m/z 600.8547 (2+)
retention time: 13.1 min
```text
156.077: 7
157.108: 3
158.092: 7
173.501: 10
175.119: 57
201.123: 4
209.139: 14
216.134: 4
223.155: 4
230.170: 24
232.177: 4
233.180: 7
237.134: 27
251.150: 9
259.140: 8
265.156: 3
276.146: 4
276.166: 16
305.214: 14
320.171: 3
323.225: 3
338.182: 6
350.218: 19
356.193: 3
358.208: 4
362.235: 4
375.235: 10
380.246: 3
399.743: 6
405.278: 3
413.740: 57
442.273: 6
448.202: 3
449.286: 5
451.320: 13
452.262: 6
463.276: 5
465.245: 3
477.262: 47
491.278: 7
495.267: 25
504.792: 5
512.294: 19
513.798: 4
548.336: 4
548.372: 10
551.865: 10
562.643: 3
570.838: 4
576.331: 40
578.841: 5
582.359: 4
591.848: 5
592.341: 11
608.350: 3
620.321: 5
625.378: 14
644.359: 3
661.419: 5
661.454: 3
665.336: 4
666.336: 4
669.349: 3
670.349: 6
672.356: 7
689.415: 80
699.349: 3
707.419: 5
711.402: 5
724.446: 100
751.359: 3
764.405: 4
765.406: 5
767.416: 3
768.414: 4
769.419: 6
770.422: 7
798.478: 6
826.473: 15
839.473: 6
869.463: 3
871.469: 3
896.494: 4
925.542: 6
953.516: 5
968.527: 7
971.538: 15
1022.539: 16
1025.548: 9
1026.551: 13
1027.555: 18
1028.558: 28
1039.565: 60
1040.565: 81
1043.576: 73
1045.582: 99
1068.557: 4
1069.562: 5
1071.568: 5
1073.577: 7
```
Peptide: (+304.21)-GDVIHVTR
Confidence in the match: 0.99
Other contenders: -
Formula: C46[13C]7H90N14[15N]2O15; Calculated monoisotopic mass: 1199.6947 Da; Intensity explained: 50%; Bonds covered: 7 of 7; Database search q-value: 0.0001; Observed mass: 1199.695 Da
Assignments:
175.12  y1
276.17  y2
375.24  y3
512.29  y4
625.38  y5
724.45  y6
839.47  y7
362.24  b1
477.26  b2
576.33  b3
689.42  b4
826.47  b5
413.74  b5^2
925.54  b6
463.28  b6^2
513.80  b7^2
157.11  y1-18
158.09  y1-17
259.14  y2-17
358.21  y3-17
495.27  y4-17
608.35  y5-17
707.42  y6-17
504.79  b7-18^2
548.34  a3
661.42  a4
798.48  a5
591.85  p-18^2
592.34  p-17^2
201.12  internal-VT
209.14  internal-HV-28
223.16  internal-IH-28
237.13  internal-HV
251.15  internal-IH
320.17  internal-HVT-18
338.18  internal-HVT
350.22  internal-VIH
449.29  internal-VIHV
465.25  internal-DVIH
305.21  cleaved tag

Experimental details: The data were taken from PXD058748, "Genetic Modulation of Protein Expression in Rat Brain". Sample from Rattus norvegicus. Sample conditions: material: whole brain. The digest was prepared with trypsin. Instrument = Orbitrap Fusion; fragmentation = HCD.